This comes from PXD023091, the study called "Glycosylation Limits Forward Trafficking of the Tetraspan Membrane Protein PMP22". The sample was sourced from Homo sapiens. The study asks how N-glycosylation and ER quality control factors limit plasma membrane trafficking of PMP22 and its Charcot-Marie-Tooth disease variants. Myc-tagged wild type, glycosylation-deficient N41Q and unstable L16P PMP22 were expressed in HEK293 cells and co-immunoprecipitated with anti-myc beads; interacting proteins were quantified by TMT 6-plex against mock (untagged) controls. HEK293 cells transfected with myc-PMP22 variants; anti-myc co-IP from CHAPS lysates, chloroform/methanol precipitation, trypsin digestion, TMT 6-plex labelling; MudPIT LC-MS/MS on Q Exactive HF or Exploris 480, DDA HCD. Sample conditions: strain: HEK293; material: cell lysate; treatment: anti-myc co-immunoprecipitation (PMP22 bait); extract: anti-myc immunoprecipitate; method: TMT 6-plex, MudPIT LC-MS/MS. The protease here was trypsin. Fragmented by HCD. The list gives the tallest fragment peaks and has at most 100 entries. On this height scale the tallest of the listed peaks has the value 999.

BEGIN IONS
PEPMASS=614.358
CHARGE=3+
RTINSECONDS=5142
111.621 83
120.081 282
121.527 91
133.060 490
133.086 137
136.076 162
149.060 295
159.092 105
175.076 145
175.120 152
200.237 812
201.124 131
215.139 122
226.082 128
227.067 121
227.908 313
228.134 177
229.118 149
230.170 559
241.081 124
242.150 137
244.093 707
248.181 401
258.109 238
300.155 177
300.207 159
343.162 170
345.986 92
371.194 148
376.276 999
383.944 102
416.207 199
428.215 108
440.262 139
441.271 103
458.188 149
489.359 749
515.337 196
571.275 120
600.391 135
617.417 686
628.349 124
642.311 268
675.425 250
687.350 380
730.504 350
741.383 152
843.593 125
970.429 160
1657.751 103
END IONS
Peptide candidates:
- DQVDIAVQELLQLK[TMT6plex], firm, 99%
PTMs: a TMT 6/10/11-plex tag on K14; Formula: C79[13C]4H142N19[15N]O26; Calculated monoisotopic mass: 1840.0509 Da; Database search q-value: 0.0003; Source protein: Bifunctional glutamate/proline--tRNA ligase (EPRS1, P07814); Residues: 926-939; Observed mass: 1840.052 Da; Residues the ladder does not order: D1-Q2, Q8-E9
Peak annotations:
376.276: y1
489.359: y2
617.417: y3
730.504: y4
843.593: y5
600.391: y8++
244.093: b2
343.162: b3
458.188: b4
571.275: b5
642.311: b6
741.383: b7
226.082: b2-H2O
227.067: b2-NH3
300.155: DIA internal
371.194: QEL internal
428.215: AVQE internal
230.170: intact tag